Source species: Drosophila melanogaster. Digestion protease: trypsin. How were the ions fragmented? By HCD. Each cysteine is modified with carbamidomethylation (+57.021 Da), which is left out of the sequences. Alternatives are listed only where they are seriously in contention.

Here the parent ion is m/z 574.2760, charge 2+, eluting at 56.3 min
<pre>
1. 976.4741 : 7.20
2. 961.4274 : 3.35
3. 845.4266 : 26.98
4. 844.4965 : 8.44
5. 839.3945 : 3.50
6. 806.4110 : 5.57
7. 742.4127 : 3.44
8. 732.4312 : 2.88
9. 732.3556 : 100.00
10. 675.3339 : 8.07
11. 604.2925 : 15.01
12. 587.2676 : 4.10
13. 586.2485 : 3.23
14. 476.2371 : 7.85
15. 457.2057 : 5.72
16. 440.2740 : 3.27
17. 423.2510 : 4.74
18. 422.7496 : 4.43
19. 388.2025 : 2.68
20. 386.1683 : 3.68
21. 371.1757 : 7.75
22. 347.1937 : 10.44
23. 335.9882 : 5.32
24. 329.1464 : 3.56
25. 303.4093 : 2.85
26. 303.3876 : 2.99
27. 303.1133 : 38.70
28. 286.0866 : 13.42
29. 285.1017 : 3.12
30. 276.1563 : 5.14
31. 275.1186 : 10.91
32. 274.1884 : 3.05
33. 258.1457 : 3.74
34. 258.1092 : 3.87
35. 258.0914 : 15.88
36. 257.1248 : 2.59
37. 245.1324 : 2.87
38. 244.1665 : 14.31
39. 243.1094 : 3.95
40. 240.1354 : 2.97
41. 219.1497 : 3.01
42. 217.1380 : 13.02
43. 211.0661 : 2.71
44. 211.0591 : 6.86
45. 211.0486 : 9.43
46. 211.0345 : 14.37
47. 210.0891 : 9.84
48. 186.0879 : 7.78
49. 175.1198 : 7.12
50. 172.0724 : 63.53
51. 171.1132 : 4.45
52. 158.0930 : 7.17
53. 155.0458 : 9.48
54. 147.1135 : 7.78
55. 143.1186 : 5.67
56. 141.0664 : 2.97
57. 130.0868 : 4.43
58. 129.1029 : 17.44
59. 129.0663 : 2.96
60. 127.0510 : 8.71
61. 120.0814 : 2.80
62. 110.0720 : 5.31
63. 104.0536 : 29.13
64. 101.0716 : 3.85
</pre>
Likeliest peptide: GNMIGAQEAEK
Posterior probability: 99%
Other possibilities: none in contention
Modified residues: none
Elemental formula: C46H78N14O18S
Monoisotopic mass: 1146.5339 Da
Error: +3.1 ppm
Intensity explained: 64%
Cleavages seen: 9 of 10
Protein's organism: Drosophila melanogaster
Observed mass: 1146.537 Da
Peptide ends: one end was not made by the enzyme
Stretches of unproven order: G1-N2
Fragment ions:
Imm-Q 101.0716
Imm-M 104.0536
int. GA 129.0663
y1-18 129.1029
y1-17 130.0868
int. IG-28 143.1186
y1 147.1135
b2-17 155.0458
int. IG 171.1132
b2 172.0724
int. MI-28 217.1380
int. MI 245.1324
int. GAQ 257.1248
int. QE 258.1092
y2-18 258.1457
a3 275.1186
y2 276.1563
b3-18 285.1017
b3-17 286.0866
b3 303.1133
int. AQE 329.1464
y3 347.1937
int. GAQE 386.1683
y4 476.2371
y5-17 587.2676
y5 604.2925
y6 675.3339
y7 732.3556
y9 976.4741